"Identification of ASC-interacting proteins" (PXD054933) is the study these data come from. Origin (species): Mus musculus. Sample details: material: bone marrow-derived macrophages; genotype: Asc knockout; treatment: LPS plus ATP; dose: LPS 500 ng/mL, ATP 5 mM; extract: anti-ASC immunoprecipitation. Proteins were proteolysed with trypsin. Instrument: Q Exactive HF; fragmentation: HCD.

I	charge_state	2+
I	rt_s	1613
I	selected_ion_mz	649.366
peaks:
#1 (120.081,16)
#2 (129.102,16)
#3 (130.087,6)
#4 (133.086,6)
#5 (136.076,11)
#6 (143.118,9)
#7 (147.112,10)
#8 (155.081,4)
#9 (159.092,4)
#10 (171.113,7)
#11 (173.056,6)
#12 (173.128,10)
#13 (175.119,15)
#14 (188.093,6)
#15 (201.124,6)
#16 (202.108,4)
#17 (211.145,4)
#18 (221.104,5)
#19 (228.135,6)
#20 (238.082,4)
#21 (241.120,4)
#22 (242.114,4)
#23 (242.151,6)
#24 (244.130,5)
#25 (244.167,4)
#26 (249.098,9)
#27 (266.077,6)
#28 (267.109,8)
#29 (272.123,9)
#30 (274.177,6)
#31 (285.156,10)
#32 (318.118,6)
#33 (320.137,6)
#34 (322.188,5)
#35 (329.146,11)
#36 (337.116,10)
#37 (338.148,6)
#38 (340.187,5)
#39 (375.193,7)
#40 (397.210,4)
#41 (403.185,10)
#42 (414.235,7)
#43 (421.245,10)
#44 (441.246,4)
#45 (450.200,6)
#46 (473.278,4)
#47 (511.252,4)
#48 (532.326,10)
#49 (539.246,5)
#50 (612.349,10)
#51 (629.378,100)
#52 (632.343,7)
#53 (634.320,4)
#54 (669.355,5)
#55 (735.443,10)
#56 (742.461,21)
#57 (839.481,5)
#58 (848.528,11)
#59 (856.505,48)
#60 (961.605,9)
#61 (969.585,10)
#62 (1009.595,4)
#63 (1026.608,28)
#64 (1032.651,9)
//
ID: DGVGLNLPPLFR
ID confidence: almost certain
Molecular formula: C60H96N16O16 | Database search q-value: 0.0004 | Precursor neutral mass: 1296.717 Da | Order not fixed by the main ion series: D1-G2, P9-L10
Ion assignments:
y5: 629.38
y7: 856.51
y9: 1026.61
y6: 742.46
imm. F: 120.08
y1: 175.12
b4: 329.15
y8: 969.59
int. GLN: 285.16
y4: 532.33
y5-NH3: 612.35
int. GL-CO: 143.12
b3: 272.12
int. GL: 171.11
int. LN: 228.14
b2: 173.06
b7: 669.36
b6-NH3: 539.25
a3: 244.13
y2: 322.19
y7-NH3: 839.48
y9-NH3: 1009.60
int. LP: 211.15